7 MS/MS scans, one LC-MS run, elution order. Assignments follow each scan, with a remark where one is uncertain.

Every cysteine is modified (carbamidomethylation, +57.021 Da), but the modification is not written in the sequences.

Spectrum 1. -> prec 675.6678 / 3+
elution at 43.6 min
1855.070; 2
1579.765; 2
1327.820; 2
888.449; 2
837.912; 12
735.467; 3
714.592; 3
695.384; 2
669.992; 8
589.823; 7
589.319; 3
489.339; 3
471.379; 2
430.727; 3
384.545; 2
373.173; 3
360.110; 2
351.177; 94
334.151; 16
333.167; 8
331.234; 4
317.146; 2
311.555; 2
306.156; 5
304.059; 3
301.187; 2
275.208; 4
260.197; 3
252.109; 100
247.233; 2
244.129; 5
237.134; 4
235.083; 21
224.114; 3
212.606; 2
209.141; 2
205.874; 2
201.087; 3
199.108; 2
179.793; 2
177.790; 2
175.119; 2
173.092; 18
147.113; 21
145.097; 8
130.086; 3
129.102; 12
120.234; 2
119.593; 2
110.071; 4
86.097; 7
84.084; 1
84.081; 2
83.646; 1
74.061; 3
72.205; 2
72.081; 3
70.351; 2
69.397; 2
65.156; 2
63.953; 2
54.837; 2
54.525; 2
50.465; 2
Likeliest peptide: NHVPTAETISDRDEEALK, probable, 90%
Molecular formula: C84H137N25O33; Theoretical neutral mass: 2023.9811 Da; Precursor error: +0.3 ppm; Cleavages seen: 7 of 17; From protein: Nucleosome assembly protein 1-like 1 (CNAG_02091, J9VML6)
Fragment matches:
1855.070; 2 ?
1579.765; 2 ?
1327.820; 2 ?
888.449; 2 ?
837.912; 12 y15++
735.467; 3 ?
714.592; 3 ?
695.384; 2 ?
669.992; 8 precursor-NH3+++
589.823; 7 ?
589.319; 3 y5
489.339; 3 ?
471.379; 2 ?
430.727; 3 y7++
384.545; 2 ?
373.173; 3 ?
360.110; 2 ?
351.177; 94 b3
334.151; 16 b3-NH3
333.167; 8 b3-H2O
331.234; 4 y3
317.146; 2 ?
311.555; 2 ?
306.156; 5 ?
304.059; 3 ?
301.187; 2 ?
275.208; 4 ?
260.197; 3 y2
252.109; 100 b2
247.233; 2 ?
244.129; 5 ?
237.134; 4 internal HV
235.083; 21 b2-NH3
224.114; 3 a2
212.606; 2 ?
209.141; 2 internal HV-CO
205.874; 2 ?
201.087; 3 internal AE
199.108; 2 internal PT
179.793; 2 ?
177.790; 2 ?
175.119; 2 ?
173.092; 18 internal TA
147.113; 21 y1
145.097; 8 internal TA-CO
130.086; 3 y1-NH3
129.102; 12 y1-H2O
120.234; 2 ?
119.593; 2 ?
110.071; 4 immonium H
86.097; 7 immonium L/I
84.084; 1 ?
84.081; 2 immonium K-NH3
83.646; 1 ?
74.061; 3 y1++
72.205; 2 ?
72.081; 3 immonium V
70.351; 2 ?
69.397; 2 ?
65.156; 2 ?
63.953; 2 ?
54.837; 2 ?
54.525; 2 ?
50.465; 2 ?

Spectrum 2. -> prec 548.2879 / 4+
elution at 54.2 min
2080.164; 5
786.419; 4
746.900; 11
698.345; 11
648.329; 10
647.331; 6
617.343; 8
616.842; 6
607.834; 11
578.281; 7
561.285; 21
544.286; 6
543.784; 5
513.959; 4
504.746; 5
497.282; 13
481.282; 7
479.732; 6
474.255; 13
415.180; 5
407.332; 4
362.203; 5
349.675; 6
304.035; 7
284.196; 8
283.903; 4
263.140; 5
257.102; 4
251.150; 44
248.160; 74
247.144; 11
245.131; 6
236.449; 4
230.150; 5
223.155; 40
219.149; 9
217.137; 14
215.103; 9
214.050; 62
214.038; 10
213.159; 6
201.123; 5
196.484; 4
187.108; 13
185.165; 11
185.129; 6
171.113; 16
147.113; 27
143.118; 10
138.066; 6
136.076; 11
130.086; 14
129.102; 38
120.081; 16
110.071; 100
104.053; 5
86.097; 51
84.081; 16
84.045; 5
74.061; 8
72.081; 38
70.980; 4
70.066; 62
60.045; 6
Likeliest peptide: HIVNLIRDPSSPYHSPETK, probable, 90%
Molecular formula: C97H152N28O30; Theoretical neutral mass: 2189.1229 Da; Precursor error: -0.2 ppm; Cleavages seen: 8 of 18; From protein: GDSL Lipase/Acylhydrolase (CNAG_05504, J9W1R8)
Fragment matches:
2080.164; 5 ?
786.419; 4 ?
746.900; 11 b13++
698.345; 11 y6
648.329; 10 b17+++
647.331; 6 y17+++
617.343; 8 b11++ M+1
616.842; 6 b11++
607.834; 11 b11-H2O++
578.281; 7 ?
561.285; 21 y5
544.286; 6 ?
543.784; 5 precursor-H2O++++
513.959; 4 ?
504.746; 5 ?
497.282; 13 ?
481.282; 7 b8++
479.732; 6 y8++
474.255; 13 y4
415.180; 5 internal SPET
407.332; 4 ?
362.203; 5 ?
349.675; 6 y6++
304.035; 7 ?
284.196; 8 ?
283.903; 4 ?
263.140; 5 ?
257.102; 4 ?
251.150; 44 b2
248.160; 74 y2
247.144; 11 ?
245.131; 6 ?
236.449; 4 ?
230.150; 5 y2-H2O
223.155; 40 a2
219.149; 9 ?
217.137; 14 ?
215.103; 9 ?
214.050; 62 ?
214.038; 10 ?
213.159; 6 internal IV
201.123; 5 ?
196.484; 4 ?
187.108; 13 ?
185.165; 11 internal IV-CO
185.129; 6 ?
171.113; 16 ?
147.113; 27 y1
143.118; 10 ?
138.066; 6 ?
136.076; 11 immonium Y
130.086; 14 y1-NH3
129.102; 38 y1-H2O
120.081; 16 ?
110.071; 100 immonium H
104.053; 5 ?
86.097; 51 immonium L/I
84.081; 16 immonium K-NH3
84.045; 5 immonium E-H2O
74.061; 8 y1++
72.081; 38 immonium V
70.980; 4 ?
70.066; 62 immonium P
60.045; 6 immonium S

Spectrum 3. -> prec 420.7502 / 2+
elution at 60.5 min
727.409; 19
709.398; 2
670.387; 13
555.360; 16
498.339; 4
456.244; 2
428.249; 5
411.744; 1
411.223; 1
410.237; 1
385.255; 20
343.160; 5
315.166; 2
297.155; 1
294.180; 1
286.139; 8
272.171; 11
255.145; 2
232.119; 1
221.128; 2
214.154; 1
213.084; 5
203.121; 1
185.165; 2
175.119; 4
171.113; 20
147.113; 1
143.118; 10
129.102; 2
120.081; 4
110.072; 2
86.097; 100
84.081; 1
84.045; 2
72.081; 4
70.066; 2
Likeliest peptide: LGDGILPR, confident, 99%
Molecular formula: C37H65N11O11; Theoretical neutral mass: 839.4865 Da; Precursor error: -0.8 ppm; Cleavages seen: 7 of 7; From protein: 2-oxoglutarate dehydrogenase, mitochondrial (CNAG_03674, J9VKN8)
Fragment matches:
727.409; 19 y7
709.398; 2 y7-H2O
670.387; 13 y6
555.360; 16 y5
498.339; 4 y4
456.244; 2 b5
428.249; 5 a5
411.744; 1 precursor-H2O++
411.223; 1 ?
410.237; 1 ?
385.255; 20 y3
343.160; 5 b4
315.166; 2 a4
297.155; 1 ?
294.180; 1 ?
286.139; 8 b3
272.171; 11 y2
255.145; 2 y2-NH3
232.119; 1 ?
221.128; 2 ?
214.154; 1 ?
213.084; 5 ?
203.121; 1 ?
185.165; 2 ?
175.119; 4 y1
171.113; 20 b2
147.113; 1 ?
143.118; 10 a2
129.102; 2 ?
120.081; 4 ?
110.072; 2 ?
86.097; 100 immonium L/I
84.081; 1 ?
84.045; 2 ?
72.081; 4 ?
70.066; 2 immonium P

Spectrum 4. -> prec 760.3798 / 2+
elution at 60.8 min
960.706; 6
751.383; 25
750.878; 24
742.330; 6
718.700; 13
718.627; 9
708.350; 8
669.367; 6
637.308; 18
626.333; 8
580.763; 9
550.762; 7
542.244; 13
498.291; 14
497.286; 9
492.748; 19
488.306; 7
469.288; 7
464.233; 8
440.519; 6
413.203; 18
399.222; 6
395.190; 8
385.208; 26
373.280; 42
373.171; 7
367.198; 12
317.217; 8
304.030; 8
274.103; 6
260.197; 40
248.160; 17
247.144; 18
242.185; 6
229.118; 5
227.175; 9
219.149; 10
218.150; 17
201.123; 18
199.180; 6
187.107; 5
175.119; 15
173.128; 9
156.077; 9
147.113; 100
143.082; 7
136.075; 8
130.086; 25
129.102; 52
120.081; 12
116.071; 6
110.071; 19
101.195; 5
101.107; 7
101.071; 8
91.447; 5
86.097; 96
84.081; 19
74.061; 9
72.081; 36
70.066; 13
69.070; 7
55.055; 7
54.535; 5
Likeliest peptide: FVLHEGEPFSETK, probable, 90%
Molecular formula: C70H102N16O22; Theoretical neutral mass: 1518.7355 Da; Precursor error: +6.3 ppm; Cleavages seen: 8 of 12; From protein: ubiquitinyl hydrolase 1 (CNAG_05650, J9W030)
Fragment matches:
960.706; 6 ?
751.383; 25 ?
750.878; 24 ?
742.330; 6 ?
718.700; 13 ?
718.627; 9 ?
708.350; 8 y6
669.367; 6 ?
637.308; 18 y11++
626.333; 8 b5
580.763; 9 y10++
550.762; 7 ?
542.244; 13 ?
498.291; 14 ?
497.286; 9 b4
492.748; 19 ?
488.306; 7 ?
469.288; 7 a4
464.233; 8 y4
440.519; 6 ?
413.203; 18 ?
399.222; 6 ?
395.190; 8 ?
385.208; 26 ?
373.280; 42 ?
373.171; 7 ?
367.198; 12 ?
317.217; 8 ?
304.030; 8 ?
274.103; 6 ?
260.197; 40 ?
248.160; 17 y2
247.144; 18 b2
242.185; 6 ?
229.118; 5 ?
227.175; 9 ?
219.149; 10 a2
218.150; 17 ?
201.123; 18 ?
199.180; 6 ?
187.107; 5 ?
175.119; 15 ?
173.128; 9 ?
156.077; 9 ?
147.113; 100 y1
143.082; 7 ?
136.075; 8 ?
130.086; 25 y1-NH3
129.102; 52 y1-H2O
120.081; 12 immonium F
116.071; 6 ?
110.071; 19 immonium H
101.195; 5 ?
101.107; 7 immonium K
101.071; 8 ?
91.447; 5 ?
86.097; 96 immonium L/I
84.081; 19 immonium K-NH3
74.061; 9 immonium T
72.081; 36 immonium V
70.066; 13 immonium P
69.070; 7 ?
55.055; 7 ?
54.535; 5 ?

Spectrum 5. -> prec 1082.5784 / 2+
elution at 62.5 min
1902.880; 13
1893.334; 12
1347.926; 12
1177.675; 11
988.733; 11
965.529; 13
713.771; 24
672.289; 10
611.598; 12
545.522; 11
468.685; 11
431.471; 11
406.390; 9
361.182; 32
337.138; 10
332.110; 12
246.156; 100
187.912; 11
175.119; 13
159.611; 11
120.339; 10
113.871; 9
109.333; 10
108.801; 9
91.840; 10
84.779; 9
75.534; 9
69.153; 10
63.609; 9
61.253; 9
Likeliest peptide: SGHRPLLIQTSGTGVLADDAR, possible, 60%; alternatively something else, possible, 40%
Fragment matches:
1902.880; 13 ?
1893.334; 12 ?
1347.926; 12 ?
1177.675; 11 ?
988.733; 11 ?
965.529; 13 ?
713.771; 24 ?
672.289; 10 ?
611.598; 12 ?
545.522; 11 ?
468.685; 11 ?
431.471; 11 ?
406.390; 9 ?
361.182; 32 y3
337.138; 10 ?
332.110; 12 ?
246.156; 100 y2
187.912; 11 ?
175.119; 13 y1
159.611; 11 ?
120.339; 10 ?
113.871; 9 ?
109.333; 10 ?
108.801; 9 ?
91.840; 10 ?
84.779; 9 ?
75.534; 9 ?
69.153; 10 ?
63.609; 9 ?
61.253; 9 ?

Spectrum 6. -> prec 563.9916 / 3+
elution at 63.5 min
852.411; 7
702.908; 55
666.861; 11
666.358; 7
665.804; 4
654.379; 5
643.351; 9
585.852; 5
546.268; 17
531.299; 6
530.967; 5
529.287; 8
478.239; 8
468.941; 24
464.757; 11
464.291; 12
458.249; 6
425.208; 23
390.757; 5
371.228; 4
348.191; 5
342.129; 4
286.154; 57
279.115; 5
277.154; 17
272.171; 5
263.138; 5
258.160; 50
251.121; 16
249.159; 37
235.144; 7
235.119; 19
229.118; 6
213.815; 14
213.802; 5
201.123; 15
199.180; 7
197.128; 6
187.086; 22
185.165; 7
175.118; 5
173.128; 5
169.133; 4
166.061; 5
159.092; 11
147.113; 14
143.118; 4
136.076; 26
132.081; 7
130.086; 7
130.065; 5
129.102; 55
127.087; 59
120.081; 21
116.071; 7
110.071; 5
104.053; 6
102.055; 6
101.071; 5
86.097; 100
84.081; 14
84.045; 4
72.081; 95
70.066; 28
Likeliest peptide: VWPHKDFPLRPLGK, probable, 90%
Molecular formula: C82H124N22O17; Theoretical neutral mass: 1688.9515 Da; Precursor error: +0.9 ppm; Cleavages seen: 7 of 13; From protein: Catalase (CNAG_05256, J9VJW0)
Fragment matches:
852.411; 7 ?
702.908; 55 y12++
666.861; 11 ?
666.358; 7 ?
665.804; 4 ?
654.379; 5 y11++
643.351; 9 ?
585.852; 5 y10++
546.268; 17 ?
531.299; 6 y13+++ M+1
530.967; 5 y13+++
529.287; 8 ?
478.239; 8 internal PHKD
468.941; 24 y12+++
464.757; 11 ?
464.291; 12 y8++
458.249; 6 ?
425.208; 23 ?
390.757; 5 y7++
371.228; 4 ?
348.191; 5 ?
342.129; 4 ?
286.154; 57 b2
279.115; 5 ?
277.154; 17 ?
272.171; 5 ?
263.138; 5 ?
258.160; 50 a2
251.121; 16 ?
249.159; 37 ?
235.144; 7 ?
235.119; 19 internal PH
229.118; 6 ?
213.815; 14 ?
213.802; 5 ?
201.123; 15 ?
199.180; 7 ?
197.128; 6 ?
187.086; 22 ?
185.165; 7 ?
175.118; 5 ?
173.128; 5 ?
169.133; 4 ?
166.061; 5 ?
159.092; 11 immonium W
147.113; 14 y1
143.118; 4 ?
136.076; 26 ?
132.081; 7 ?
130.086; 7 y1-NH3
130.065; 5 ?
129.102; 55 y1-H2O
127.087; 59 ?
120.081; 21 immonium F
116.071; 7 ?
110.071; 5 immonium H
104.053; 6 ?
102.055; 6 ?
101.071; 5 ?
86.097; 100 immonium L/I
84.081; 14 immonium K-NH3
84.045; 4 ?
72.081; 95 immonium V
70.066; 28 immonium P

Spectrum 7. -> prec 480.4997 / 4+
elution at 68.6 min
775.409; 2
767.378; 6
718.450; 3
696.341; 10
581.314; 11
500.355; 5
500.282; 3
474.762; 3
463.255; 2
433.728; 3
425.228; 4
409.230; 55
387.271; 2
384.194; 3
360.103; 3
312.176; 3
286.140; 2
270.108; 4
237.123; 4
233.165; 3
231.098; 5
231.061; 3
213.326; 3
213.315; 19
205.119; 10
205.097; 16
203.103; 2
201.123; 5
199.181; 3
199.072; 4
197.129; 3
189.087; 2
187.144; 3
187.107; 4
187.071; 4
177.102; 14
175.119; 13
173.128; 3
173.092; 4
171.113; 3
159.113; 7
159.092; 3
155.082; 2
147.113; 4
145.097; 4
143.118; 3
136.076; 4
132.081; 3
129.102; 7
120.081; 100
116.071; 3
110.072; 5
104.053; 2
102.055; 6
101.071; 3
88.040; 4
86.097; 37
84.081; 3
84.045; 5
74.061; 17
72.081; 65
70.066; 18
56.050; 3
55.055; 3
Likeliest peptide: FGPALHSITEVADTAPHR, probable, 90%
Molecular formula: C85H131N25O26; Theoretical neutral mass: 1917.9697 Da; Precursor error: -0.0 ppm; Cleavages seen: 8 of 17; From protein: NAD dependent epimerase/dehydratase (CNAG_02673, J9VN50)
Fragment matches:
775.409; 2 ?
767.378; 6 y7
718.450; 3 ?
696.341; 10 y6
581.314; 11 y5
500.355; 5 ?
500.282; 3 ?
474.762; 3 ?
463.255; 2 ?
433.728; 3 y8++
425.228; 4 ?
409.230; 55 y3
387.271; 2 ?
384.194; 3 y7++
360.103; 3 ?
312.176; 3 y2
286.140; 2 internal VAD
270.108; 4 ?
237.123; 4 ?
233.165; 3 ?
231.098; 5 internal TE
231.061; 3 ?
213.326; 3 ?
213.315; 19 ?
205.119; 10 y3++
205.097; 16 b2
203.103; 2 internal TE-CO
201.123; 5 internal SI
199.181; 3 ?
199.072; 4 ?
197.129; 3 ?
189.087; 2 ?
187.144; 3 ?
187.107; 4 ?
187.071; 4 internal AD
177.102; 14 a2
175.119; 13 y1
173.128; 3 internal SI-CO
173.092; 4 internal TA
171.113; 3 internal VA
159.113; 7 ?
159.092; 3 ?
155.082; 2 internal GP
147.113; 4 ?
145.097; 4 internal TA-CO
143.118; 3 internal VA-CO
136.076; 4 ?
132.081; 3 ?
129.102; 7 ?
120.081; 100 immonium F
116.071; 3 ?
110.072; 5 immonium H
104.053; 2 ?
102.055; 6 immonium E
101.071; 3 ?
88.040; 4 immonium D
86.097; 37 immonium L/I
84.081; 3 ?
84.045; 5 immonium E-H2O
74.061; 17 immonium T
72.081; 65 immonium V
70.066; 18 immonium P
56.050; 3 ?
55.055; 3 ?

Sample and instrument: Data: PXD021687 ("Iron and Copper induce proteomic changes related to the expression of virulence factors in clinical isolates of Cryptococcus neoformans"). The sample comes from Cryptococcus neoformans VNI. The sample: strain: clinical isolate 2807 (VNI); material: cytoplasmic protein extract of yeast cells; medium: minimal medium. The enzyme used for digestion was trypsin. MS/MS acquired on Q Exactive HF.